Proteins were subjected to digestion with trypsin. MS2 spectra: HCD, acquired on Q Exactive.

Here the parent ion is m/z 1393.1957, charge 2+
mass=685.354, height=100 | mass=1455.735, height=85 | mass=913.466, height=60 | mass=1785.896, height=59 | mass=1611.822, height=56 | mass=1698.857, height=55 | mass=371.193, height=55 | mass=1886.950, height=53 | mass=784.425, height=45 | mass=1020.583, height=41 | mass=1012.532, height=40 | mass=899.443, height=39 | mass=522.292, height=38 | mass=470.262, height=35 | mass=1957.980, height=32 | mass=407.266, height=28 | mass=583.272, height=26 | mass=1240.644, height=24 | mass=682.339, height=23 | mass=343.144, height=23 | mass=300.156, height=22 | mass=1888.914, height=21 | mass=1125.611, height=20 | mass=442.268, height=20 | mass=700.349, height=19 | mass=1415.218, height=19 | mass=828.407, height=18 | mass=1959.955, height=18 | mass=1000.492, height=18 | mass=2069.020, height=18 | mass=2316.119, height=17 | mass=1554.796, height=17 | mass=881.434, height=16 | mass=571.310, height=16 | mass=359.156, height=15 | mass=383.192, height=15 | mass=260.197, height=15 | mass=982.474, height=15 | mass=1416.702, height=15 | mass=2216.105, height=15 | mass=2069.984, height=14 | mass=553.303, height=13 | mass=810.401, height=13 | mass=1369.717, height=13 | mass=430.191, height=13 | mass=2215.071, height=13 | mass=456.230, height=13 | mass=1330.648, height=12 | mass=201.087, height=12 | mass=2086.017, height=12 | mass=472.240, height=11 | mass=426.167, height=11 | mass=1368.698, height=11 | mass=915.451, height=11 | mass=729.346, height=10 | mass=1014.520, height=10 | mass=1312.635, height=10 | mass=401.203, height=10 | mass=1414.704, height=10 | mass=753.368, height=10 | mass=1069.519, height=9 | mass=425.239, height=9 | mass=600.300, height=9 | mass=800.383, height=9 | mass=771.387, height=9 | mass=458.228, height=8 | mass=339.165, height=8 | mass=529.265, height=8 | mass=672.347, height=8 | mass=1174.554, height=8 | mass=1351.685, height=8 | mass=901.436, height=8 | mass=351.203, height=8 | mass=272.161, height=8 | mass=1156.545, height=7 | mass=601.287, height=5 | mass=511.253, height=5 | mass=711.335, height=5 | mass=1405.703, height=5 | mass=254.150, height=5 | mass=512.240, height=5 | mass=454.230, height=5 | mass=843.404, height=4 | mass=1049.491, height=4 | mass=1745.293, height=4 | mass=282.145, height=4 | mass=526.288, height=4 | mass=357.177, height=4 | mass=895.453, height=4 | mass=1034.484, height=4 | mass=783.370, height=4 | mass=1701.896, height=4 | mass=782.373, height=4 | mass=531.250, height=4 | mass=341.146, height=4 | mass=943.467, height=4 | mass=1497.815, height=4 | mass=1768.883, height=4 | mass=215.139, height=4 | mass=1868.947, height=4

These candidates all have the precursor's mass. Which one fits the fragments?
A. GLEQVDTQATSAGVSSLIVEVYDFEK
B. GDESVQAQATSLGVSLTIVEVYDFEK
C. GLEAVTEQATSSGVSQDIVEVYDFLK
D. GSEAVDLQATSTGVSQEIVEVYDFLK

Answer: C

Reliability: confident
Ions assigned: 260.197 y(2); 407.266 y(3); 522.292 y(4); 685.354 y(5); 784.425 y(6); 913.466 y(7); 1012.532 y(8); 1125.611 y(9); 1240.644 y(10); 1368.698 y(11); 1455.735 y(12); 1554.796 y(13); 1611.822 y(14); 1698.857 y(15); 1785.896 y(16); 1886.950 y(17); 1957.980 y(18); 2086.017 y(19); 2215.071 y(20); 2316.119 y(21); 300.156 b(3); 371.193 b(4); 470.262 b(5); 571.310 b(6); 700.349 b(7); 828.407 b(8); 899.443 b(9); 1000.492 b(10); 1174.554 b(12); 1330.648 b(14); 895.453 y(7)-H2O; 1351.685 y(11)-NH3; 1768.883 y(16)-NH3; 1868.947 y(17)-H2O; 2069.020 y(19)-NH3; 282.145 b(3)-H2O; 553.303 b(6)-H2O; 682.339 b(7)-H2O; 810.401 b(8)-H2O; 881.434 b(9)-H2O; 982.474 b(10)-H2O; 1069.519 b(11)-H2O; 1156.545 b(12)-H2O; 1312.635 b(14)-H2O; 272.161 a(3); 442.268 a(5); 201.087 internal-EA; 341.146 internal-TEQ-H2O; 357.177 internal-QDI; 359.156 internal-TEQ; 401.203 internal-EAVT; 426.167 internal-YDF; 430.191 internal-TEQA